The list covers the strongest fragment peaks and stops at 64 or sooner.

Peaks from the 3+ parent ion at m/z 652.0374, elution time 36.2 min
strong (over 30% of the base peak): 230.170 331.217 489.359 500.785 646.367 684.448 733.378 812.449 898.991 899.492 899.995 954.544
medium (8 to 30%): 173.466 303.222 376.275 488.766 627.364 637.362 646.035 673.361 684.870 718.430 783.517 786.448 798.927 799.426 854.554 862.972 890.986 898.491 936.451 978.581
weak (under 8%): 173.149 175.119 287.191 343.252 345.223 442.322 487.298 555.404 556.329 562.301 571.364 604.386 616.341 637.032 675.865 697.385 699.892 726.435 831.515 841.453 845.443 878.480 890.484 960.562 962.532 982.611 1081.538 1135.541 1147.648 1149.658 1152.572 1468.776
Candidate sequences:
1. (tmt)-TPQAVLDFLNDLK(tmt) + a sodium ion in place of a proton (+21.982 Da) (site open), fairly high
Neutral mass: 1953.090 Da
Peak identities: 230.17 (cleaved tag); 303.22 (a1); 331.22 (b1); 376.28 (y1); 489.36 (y2); 556.33 (b3); 604.39 (y3); 627.36 (b4); 646.04 (parent-H2O(3+)); 646.37 (parent-NH3(3+)); 699.89 (y10(2+)); 718.43 (y4); 726.44 (b5); 812.45 (y12(2+)); 831.52 (y5); 960.56 (y6-H2O); 978.58 (y6)

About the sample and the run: The sample is from Thermochaetoides thermophila. Experimental condition: strain: CGMCC 3.17990; material: mycelium; medium: CCM medium; time: 3 days growth; temperature: 30, 50 and 55 °C mixed in one TMT set; fraction: 1. Enzyme used for proteolysis: trypsin. The fragmentation method was HCD, and the measurements were made on Q Exactive Plus.